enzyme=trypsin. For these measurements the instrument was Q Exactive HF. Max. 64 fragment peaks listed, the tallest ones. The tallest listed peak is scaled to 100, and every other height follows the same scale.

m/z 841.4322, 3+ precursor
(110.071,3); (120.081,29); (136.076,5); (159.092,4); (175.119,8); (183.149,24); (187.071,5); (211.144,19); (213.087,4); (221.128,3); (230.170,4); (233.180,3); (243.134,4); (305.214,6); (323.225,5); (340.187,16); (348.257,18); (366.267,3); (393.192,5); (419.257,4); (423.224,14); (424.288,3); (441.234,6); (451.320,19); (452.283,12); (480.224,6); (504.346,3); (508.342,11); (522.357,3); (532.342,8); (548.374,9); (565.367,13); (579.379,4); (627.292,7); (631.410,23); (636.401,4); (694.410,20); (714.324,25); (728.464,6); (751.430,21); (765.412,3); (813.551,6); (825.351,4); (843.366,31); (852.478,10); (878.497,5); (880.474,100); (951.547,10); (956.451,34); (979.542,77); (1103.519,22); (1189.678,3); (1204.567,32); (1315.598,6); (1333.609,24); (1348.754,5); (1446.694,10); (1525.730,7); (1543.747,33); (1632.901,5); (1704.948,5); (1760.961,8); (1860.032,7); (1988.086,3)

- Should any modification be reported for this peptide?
  Yes, report a TMTpro tag on the N-terminus.

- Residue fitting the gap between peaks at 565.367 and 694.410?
  A gap of 129.043 fits glutamate (E), residue mass 129.043.

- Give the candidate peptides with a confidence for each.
  (+304.21)-FLEGEVPLETFLESFSSMR
Confidence in the match: near certain

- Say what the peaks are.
  immonium F 120.081, y(1) 175.119, internal PL-CO 183.149, internal EG 187.071, internal PL 211.144, internal LE 243.134, cleaved tag 305.214, internal PLE 340.187, y(3) 393.192, a(1) 424.288, internal PLET 441.234, b(1) 452.283, y(4) 480.224, b(2) 565.367, y(5) 627.292, b(3) 694.410, y(6) 714.324, b(4) 751.430, y(7)-H2O 825.351, y(7) 843.366, a(5) 852.478, b(5) 880.474, a(6) 951.547, y(8) 956.451, b(6) 979.542, y(9) 1103.519, b(8) 1189.678, y(10) 1204.567, y(11)-H2O 1315.598, y(11) 1333.609, y(12) 1446.694, y(13)-H2O 1525.730, y(13) 1543.747

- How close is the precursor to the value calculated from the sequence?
  Calculated m/z: 841.4318; error: +0.5 ppm.

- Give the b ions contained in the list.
  b1, b2, b3, b4, b5, b6 and b8.